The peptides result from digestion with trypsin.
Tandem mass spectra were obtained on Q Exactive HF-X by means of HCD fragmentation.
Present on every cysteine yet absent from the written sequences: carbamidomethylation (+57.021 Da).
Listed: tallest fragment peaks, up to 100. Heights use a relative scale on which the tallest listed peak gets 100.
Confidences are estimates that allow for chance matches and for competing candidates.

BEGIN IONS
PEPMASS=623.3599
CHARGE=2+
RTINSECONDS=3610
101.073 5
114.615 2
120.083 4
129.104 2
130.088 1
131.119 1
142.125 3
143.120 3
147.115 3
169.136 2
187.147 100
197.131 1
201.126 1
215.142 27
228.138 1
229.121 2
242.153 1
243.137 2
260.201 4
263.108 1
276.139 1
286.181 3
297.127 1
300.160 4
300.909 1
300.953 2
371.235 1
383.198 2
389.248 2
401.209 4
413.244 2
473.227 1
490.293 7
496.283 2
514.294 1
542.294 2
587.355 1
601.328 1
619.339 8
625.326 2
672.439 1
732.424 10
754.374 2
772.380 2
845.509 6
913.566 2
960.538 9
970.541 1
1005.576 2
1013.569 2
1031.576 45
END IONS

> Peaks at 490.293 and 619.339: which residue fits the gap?
For a gap of 129.046, the match is glutamate (E), with residue mass 129.043.

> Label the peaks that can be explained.
y1 +K	147.115
y2 +L	260.201
y3 +E	389.248
y4 +T	490.293
y5 +E	619.339
y6 +I	732.424
y7 +L	845.509
y8 +D	960.538
y9 +A	1031.576
b2 +TI	215.142
b3 +A	286.181
b4 +D	401.209
b5 +L	514.294
y1-H2O	129.104
y1-NH3	130.088
y3-H2O	371.235
y5-H2O	601.328
y9-H2O	1013.569
b2-H2O	197.131
b4-H2O	383.198
b5-H2O	496.283
a2	187.147
DL-CO internal	201.126
DL internal	229.121
IE internal	243.137
IAD internal	300.160
IADL internal	413.244
IETE internal	473.227

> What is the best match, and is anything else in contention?
TIADLIETELK
Confidence: 99%
Runners-up: nothing close

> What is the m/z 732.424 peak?
You are looking at y6 at m/z 732.424, which corresponds to the last 6 residues (IETELK), charge 1+.

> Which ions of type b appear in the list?
b2, b3, b4 and b5.